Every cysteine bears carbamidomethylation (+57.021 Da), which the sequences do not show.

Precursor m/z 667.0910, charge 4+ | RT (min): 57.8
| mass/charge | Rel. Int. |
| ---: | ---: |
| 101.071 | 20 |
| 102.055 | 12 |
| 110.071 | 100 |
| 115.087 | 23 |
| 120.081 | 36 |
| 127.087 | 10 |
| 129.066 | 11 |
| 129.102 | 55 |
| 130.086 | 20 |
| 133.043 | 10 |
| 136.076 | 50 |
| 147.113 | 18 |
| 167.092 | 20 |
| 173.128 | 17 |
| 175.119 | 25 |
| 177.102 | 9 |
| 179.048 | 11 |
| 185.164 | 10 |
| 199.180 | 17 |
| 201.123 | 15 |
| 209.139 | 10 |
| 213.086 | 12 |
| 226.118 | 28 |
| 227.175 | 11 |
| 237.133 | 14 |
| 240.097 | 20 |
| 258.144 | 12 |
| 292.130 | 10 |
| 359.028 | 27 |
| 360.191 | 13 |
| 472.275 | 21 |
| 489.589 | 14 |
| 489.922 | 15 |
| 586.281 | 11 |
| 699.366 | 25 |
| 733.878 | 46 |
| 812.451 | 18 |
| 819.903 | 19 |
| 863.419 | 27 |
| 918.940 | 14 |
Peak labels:
147.113  y1
733.878  y13^2
489.589  y13^3
819.903  y15^2
863.419  y16^2
586.281  b5
699.366  b6
812.451  b7
129.102  y1-18
130.086  y1-17
918.940  y17-17^2
199.180  internal LL-28
209.139  internal HV-28
213.086  internal DP
226.118  internal PQ
227.175  internal LL
237.133  internal HV
258.144  internal KE
292.130  internal QY
101.071  Q immonium
102.055  E immonium
110.071  H immonium
136.076  Y immonium
489.922  y13^3 isotope
Sequence: AKEQELLQSGDPQYAHYGGPLHVK [90%]
Mods: none
Theoretical neutral mass: 2664.3296 Da
Error: +2.0 ppm
Matched intensity: 68%
Bond coverage: 7 of 23
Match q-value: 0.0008
Precursor neutral mass: 2664.335 Da
Order not fixed by the main ion series: A1-E5, G10-D11, P12-V23

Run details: Sampled organism(s): Brugia malayi. Sample details: material: microfilariae; time: microfilariae; treatment: PNGase F deglycosylation in 18O water; extract: total tryptic peptides (no enrichment). Protein cleavage by trypsin. The spectra come from Q Exactive, and fragmentation was by HCD.